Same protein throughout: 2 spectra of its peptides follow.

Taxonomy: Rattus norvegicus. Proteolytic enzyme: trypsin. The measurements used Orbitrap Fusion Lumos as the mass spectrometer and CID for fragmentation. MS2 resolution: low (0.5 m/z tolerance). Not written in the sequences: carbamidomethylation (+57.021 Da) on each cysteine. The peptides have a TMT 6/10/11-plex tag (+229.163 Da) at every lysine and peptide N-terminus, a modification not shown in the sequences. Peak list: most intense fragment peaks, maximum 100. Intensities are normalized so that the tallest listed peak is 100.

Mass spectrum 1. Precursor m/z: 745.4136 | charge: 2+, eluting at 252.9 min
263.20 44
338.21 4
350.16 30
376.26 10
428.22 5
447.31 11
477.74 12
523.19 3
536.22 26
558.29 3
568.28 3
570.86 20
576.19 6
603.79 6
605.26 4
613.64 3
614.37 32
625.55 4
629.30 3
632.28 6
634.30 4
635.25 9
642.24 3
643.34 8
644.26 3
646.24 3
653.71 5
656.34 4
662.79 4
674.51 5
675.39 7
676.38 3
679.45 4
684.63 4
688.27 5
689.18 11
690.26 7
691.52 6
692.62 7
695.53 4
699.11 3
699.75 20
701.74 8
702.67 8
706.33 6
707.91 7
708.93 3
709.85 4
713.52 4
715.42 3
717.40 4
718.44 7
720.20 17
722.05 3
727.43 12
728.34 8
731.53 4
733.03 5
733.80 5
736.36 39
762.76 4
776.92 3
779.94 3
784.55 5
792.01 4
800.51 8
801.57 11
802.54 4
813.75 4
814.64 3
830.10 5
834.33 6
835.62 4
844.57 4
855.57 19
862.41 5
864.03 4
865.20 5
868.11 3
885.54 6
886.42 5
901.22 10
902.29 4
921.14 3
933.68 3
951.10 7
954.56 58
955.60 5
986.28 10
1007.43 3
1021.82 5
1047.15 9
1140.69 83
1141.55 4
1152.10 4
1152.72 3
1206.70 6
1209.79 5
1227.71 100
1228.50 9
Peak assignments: 1227.71 (b9), 1140.69 (b8), 954.56 (b7), 263.20 (y2), 736.36 (precursor-H2O++), 350.16 (y3), 536.22 (y4), 855.57 (b6), 635.25 (y5), 834.33 (y7), 706.33 (y6), 784.55 (b5), 955.60 (b7 isotope), 656.34 (b4), 1141.55 (b8 isotope)
Likeliest peptide: VDIVQAVWSPF - 0.99

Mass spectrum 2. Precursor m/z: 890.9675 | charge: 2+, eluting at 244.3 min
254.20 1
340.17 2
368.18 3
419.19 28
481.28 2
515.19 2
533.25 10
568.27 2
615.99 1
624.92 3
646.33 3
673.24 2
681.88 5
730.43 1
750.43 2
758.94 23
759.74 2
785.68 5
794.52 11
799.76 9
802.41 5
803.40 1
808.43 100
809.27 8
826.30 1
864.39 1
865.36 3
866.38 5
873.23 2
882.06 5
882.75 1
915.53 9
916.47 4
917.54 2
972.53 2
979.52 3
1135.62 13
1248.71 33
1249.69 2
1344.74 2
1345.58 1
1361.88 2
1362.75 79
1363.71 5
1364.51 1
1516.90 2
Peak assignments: 1362.75 (b11), 1248.71 (b10), 419.19 (y4), 1135.62 (b9), 533.25 (y5), 915.53 (b7), 866.38 (y8), 1363.71 (b11 isotope), 882.06 (precursor-H2O++), 802.41 (b6), 916.47 (b7 isotope), 646.33 (y6), 979.52 (y9), 972.53 (b8), 1344.74 (b11-H2O), 803.40 (b6 isotope), 1345.58 (b11-H2O isotope)
Likeliest peptide: DGLTGELGYLNPGVF - 0.99

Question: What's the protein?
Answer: Vitamin K-dependent gamma-carboxylase (Ggcx, O88496).

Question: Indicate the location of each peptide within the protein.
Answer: DGLTGELGYLNPGVF (417-431), VDIVQAVWSPF (486-496).

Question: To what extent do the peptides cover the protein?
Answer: The coverage comes to 26 of 758 residues, or 3%.